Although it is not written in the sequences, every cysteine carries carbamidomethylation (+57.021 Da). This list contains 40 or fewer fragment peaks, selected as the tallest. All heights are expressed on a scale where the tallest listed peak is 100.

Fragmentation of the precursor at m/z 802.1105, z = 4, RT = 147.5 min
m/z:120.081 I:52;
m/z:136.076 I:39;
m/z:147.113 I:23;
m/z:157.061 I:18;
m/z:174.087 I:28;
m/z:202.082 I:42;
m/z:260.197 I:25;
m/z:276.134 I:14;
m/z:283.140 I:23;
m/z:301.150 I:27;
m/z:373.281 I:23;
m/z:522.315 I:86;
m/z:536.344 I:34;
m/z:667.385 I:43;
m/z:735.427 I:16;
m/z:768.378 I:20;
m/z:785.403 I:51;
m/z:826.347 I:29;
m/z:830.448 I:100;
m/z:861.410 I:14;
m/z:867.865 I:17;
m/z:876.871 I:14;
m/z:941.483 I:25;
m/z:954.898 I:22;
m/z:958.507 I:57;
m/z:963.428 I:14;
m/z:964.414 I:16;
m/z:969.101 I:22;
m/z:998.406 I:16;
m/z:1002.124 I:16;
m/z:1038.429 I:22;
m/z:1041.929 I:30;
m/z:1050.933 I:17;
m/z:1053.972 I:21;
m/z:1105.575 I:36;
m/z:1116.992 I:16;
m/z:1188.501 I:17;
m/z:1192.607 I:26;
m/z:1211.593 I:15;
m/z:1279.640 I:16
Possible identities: {"NSVDELNNNVEAVSQTSSSSFQYMYLLK and a calcium ion in place of two protons (+37.947 Da), position not fixed by the fragments": "40%", "anything else": "60%"}
Fragment matches:
m/z:120.081 I:52 ion:immonium F;
m/z:136.076 I:39 ion:immonium Y;
m/z:147.113 I:23 ion:y1;
m/z:157.061 I:18 ion:none;
m/z:174.087 I:28 ion:a2;
m/z:202.082 I:42 ion:b2;
m/z:260.197 I:25 ion:y2;
m/z:276.134 I:14 ion:int. FQ;
m/z:283.140 I:23 ion:b3-H2O;
m/z:301.150 I:27 ion:b3;
m/z:373.281 I:23 ion:y3;
m/z:522.315 I:86 ion:none;
m/z:536.344 I:34 ion:y4;
m/z:667.385 I:43 ion:y5;
m/z:735.427 I:16 ion:none;
m/z:768.378 I:20 ion:none;
m/z:785.403 I:51 ion:none;
m/z:826.347 I:29 ion:none;
m/z:830.448 I:100 ion:y6;
m/z:861.410 I:14 ion:none;
m/z:867.865 I:17 ion:none;
m/z:876.871 I:14 ion:none;
m/z:941.483 I:25 ion:y7-NH3;
m/z:954.898 I:22 ion:none;
m/z:958.507 I:57 ion:y7;
m/z:963.428 I:14 ion:none;
m/z:964.414 I:16 ion:none;
m/z:969.101 I:22 ion:none;
m/z:998.406 I:16 ion:none;
m/z:1002.124 I:16 ion:none;
m/z:1038.429 I:22 ion:none;
m/z:1041.929 I:30 ion:none;
m/z:1050.933 I:17 ion:none;
m/z:1053.972 I:21 ion:y18^2+;
m/z:1105.575 I:36 ion:y8;
m/z:1116.992 I:16 ion:none;
m/z:1188.501 I:17 ion:none;
m/z:1192.607 I:26 ion:y9;
m/z:1211.593 I:15 ion:none;
m/z:1279.640 I:16 ion:y10

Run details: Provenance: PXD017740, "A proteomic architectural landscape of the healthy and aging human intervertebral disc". Organism: Homo sapiens. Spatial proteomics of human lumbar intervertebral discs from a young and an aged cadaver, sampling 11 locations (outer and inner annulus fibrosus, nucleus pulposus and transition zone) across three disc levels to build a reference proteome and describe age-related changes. Experimental condition: material: intervertebral disc; extract: 4M guanidine hydrochloride extract, tryptic peptides; fraction: high pH reversed-phase fraction 2. Proteins were digested with trypsin. MS2 spectra: HCD, acquired on Orbitrap Fusion Lumos.